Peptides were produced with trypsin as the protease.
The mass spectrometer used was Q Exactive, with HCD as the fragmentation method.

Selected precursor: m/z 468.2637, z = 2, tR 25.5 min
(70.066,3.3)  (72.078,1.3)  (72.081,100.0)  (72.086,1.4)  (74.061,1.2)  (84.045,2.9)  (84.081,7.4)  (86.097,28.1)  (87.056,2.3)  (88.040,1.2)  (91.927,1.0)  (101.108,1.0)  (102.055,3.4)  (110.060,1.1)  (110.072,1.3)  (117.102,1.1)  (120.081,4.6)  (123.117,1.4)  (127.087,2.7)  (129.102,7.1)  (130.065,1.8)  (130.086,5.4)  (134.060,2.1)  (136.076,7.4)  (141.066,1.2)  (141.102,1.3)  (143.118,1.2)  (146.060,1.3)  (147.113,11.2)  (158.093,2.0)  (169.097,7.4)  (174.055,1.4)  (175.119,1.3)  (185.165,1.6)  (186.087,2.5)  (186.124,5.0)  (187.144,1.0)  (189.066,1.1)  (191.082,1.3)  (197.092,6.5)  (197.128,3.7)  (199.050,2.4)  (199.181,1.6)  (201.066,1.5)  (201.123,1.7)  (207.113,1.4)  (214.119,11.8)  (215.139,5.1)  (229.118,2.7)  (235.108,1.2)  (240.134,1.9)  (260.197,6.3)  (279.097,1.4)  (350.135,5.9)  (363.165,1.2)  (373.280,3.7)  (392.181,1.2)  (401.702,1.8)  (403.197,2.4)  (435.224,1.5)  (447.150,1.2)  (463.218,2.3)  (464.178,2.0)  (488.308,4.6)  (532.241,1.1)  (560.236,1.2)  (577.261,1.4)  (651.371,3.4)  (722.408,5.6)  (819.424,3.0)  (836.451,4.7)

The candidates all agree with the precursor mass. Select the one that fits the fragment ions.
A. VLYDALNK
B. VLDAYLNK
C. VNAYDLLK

Answer: C, VNAYDLLK.

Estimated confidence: confident
Identified fragments: 147.11 (y1); 260.20 (y2); 373.28 (y3); 488.31 (y4); 651.37 (y5); 722.41 (y6); 836.45 (y7); 214.12 (b2); 129.10 (y1-H2O); 130.09 (y1-NH3); 819.42 (y7-NH3); 197.09 (b2-NH3); 186.12 (a2); 158.09 (int(NA-CO)); 186.09 (int(NA)); 201.12 (int(DL-CO)); 207.11 (int(AY-CO)); 229.12 (int(DL)); 235.11 (int(AY)); 279.10 (int(YD)); 350.14 (int(AYD)); 392.18 (int(YDL)); 463.22 (int(AYDL)); 464.18 (int(NAYD)); 72.08 (V immonium); 84.08 (K-NH3 immonium); 86.10 (L/I immonium); 87.06 (N immonium); 88.04 (D immonium); 101.11 (K immonium); 136.08 (Y immonium)